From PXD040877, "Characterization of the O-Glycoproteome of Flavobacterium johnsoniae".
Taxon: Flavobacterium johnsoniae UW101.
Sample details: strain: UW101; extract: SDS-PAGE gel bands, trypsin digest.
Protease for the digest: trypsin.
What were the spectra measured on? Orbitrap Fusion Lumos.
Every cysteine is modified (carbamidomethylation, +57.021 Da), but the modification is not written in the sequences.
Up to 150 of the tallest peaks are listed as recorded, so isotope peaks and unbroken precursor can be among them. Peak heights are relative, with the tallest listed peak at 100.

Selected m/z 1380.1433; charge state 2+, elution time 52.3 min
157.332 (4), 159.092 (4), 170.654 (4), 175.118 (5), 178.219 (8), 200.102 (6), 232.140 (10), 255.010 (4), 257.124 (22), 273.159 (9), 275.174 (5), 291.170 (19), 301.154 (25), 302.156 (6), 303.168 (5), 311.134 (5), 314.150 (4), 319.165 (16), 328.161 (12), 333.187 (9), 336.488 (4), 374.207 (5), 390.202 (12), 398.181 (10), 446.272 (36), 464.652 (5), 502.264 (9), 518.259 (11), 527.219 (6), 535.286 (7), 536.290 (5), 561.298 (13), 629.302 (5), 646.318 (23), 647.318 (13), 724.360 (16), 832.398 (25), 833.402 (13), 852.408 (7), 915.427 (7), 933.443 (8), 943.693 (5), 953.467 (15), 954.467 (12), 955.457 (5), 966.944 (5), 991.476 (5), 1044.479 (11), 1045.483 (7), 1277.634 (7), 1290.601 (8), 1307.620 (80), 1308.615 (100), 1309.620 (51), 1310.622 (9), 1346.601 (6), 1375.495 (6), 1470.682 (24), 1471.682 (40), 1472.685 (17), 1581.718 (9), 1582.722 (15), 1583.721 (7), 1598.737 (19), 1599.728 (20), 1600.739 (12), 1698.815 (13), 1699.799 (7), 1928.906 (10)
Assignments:
175.118 y1 +R
232.140 y2 +G
333.187 y3 +T
446.272 y4 +L
561.298 y5 +D
724.360 y6 +Y
953.467 y8 +TQ
1307.620 y11 +PQE
1470.682 y12 +Y
1598.737 y13 +Q
319.165 b2 +[Acetyl]-LY
390.202 b3 +A
518.259 b4 +Q
646.318 b5 +Q
832.398 b6 +W
933.443 b7 +T
1290.601 y11-NH3
1581.718 y13-NH3
955.457 y16-H2O(2+)
301.154 b2-H2O
915.427 b7-H2O
1044.479 b8-H2O
291.170 a2
200.102 int. AQ
257.124 int. QQ
328.161 int. AQQ
159.092 Imm-W
302.156 b2-H2O+i
647.318 b5+i
833.402 b6+i
954.467 y8+i
1045.483 b8-H2O+i
1308.615 y11+i
1309.620 y11+2i
1310.622 y11+3i
1471.682 y12+i
1472.685 y12+2i
1582.722 y13-NH3+i
1583.721 y13-NH3+2i
1599.728 y13+i
1600.739 y13+2i
Sequence: [Acetyl]-LYAQQWTEVQYPQETQYDLTGR
How sure: 85%
Runners-up: n/a
Mods: acetylation on the N-terminus | Chemical formula: C124H179N31O41 | Monoisotopic mass: 2758.2875 Da | Matched intensity: 81% | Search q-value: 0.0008 | Source protein: RagB/SusD domain protein (Fjoh_0404, A5FMX2) | Position in protein: 64-85 | Residues the ladder does not order: L1-Y2, E8-V9, P12-E14, T15-Q16